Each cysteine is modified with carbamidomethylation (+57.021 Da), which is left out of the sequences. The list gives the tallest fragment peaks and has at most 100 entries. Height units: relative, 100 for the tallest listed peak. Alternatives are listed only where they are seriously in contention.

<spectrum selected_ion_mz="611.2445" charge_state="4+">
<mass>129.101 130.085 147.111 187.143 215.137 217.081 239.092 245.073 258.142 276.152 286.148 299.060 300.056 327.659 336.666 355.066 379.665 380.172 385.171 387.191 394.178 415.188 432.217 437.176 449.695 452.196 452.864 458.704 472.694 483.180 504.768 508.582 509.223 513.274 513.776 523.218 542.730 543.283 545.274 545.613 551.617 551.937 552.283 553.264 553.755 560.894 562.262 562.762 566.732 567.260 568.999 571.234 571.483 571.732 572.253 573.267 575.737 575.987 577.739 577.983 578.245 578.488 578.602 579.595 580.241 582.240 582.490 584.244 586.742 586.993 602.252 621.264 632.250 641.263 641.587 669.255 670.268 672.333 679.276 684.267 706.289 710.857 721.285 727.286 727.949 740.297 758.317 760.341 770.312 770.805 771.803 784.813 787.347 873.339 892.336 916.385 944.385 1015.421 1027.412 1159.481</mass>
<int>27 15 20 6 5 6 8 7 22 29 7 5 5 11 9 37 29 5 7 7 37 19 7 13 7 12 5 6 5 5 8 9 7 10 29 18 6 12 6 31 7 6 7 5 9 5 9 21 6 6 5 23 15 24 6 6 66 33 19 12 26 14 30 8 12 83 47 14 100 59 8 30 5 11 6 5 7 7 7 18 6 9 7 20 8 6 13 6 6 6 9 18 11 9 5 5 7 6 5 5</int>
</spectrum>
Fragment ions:
- y1 +K, 147.111
- y2 +E, 276.152
- y5 +SEE, 621.264
- y6 +H, 758.317
- y6^2, 379.665
- y7 +D, 873.339
- y7^2, 437.176
- y8 +A, 944.385
- y8^2, 472.694
- y9 +A, 1015.421
- b2 +RE, 286.148
- b3 +E, 415.188
- b4 +K, 543.283
- b5 +E, 672.333
- b5^2, 336.666
- b6 +D, 787.347
- b6^2, 394.178
- b7 +E, 916.385
- b7^2, 458.704
- b8^2 +E, 523.218
- b9 +N, 1159.481
- b9^2, 580.241
- y1-18, 129.101
- y1-17, 130.085
- y2-18, 258.142
- y10-98^2, 542.730
- b5-18^2, 327.659
- b6-17, 770.312
- b6-18^2, 385.171
- b7-18^2, 449.695
- b8-18, 1027.412
- b9-18^2, 571.234
- b9-17^2, 571.732
- a3, 387.191
- parent-98^4, 586.742
- internal HSEE, 483.180
- y6^2+i, 380.172
- parent-98^4+i, 586.993
Best hit: REEKEDEENTS(+79.97)AADHSEEEK
Conf.: 90%
Next best: REEKEDEENT(+79.97)SAADHSEEEK 10%
The peaks do not settle the modification site.
Molecular formula: C92H145N28O48P; Precursor error: -0.6 ppm; Intensity explained: 43%; Source protein: Transcription factor E2-alpha (TCF3, P15923); Species: Homo sapiens; Precursor neutral mass: 2440.949 Da; Stretches of unproven order: R1-E2, T10-S11, S16-E18

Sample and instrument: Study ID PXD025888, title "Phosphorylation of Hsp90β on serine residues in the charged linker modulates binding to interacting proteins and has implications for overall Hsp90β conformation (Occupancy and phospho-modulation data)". Organism(s): Homo sapiens. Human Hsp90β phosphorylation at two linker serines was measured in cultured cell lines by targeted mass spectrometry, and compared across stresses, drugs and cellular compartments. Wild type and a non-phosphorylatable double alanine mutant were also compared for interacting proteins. MS instrument: Orbitrap Fusion.